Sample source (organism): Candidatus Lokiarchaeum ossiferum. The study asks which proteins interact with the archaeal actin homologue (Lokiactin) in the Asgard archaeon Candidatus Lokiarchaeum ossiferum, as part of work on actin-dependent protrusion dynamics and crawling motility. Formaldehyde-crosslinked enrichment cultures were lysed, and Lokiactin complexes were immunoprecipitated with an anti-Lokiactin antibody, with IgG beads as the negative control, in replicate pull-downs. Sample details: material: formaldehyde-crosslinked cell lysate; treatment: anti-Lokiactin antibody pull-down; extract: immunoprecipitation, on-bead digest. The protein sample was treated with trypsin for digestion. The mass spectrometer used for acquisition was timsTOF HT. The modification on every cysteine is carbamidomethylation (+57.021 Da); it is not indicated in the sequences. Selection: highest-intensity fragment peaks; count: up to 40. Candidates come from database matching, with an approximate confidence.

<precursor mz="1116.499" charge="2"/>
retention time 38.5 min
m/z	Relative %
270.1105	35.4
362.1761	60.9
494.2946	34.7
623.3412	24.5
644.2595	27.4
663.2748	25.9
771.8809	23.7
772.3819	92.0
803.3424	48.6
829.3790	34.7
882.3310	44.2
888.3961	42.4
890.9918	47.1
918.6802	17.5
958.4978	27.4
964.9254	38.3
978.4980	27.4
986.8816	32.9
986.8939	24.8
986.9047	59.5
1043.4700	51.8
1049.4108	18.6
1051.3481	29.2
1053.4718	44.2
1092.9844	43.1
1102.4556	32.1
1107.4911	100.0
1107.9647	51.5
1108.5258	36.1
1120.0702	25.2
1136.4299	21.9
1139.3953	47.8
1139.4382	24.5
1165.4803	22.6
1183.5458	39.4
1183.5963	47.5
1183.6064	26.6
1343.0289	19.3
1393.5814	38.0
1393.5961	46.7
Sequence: ASEASEDLMDSTRSEEYALK (confident, 99%)
Modifications: none
Formula: C91H146N24O39S
Share of listed intensity explained: 37%
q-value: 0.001
Species: Candidatus Lokiarchaeum
Observed mass: 2230.983 Da
Fragment ions:
mz,ion
270.1105,b3-H2O
494.2946,y4
623.3412,y5
771.8809,y13++
803.3424,b8
829.3790,y14++
978.4980,y8-NH3
986.9047,b18++
1043.4700,b19++
1049.4108,b10
1107.4911,p-H2O++
1136.4299,b11
1183.5963,y10
1393.5961,b13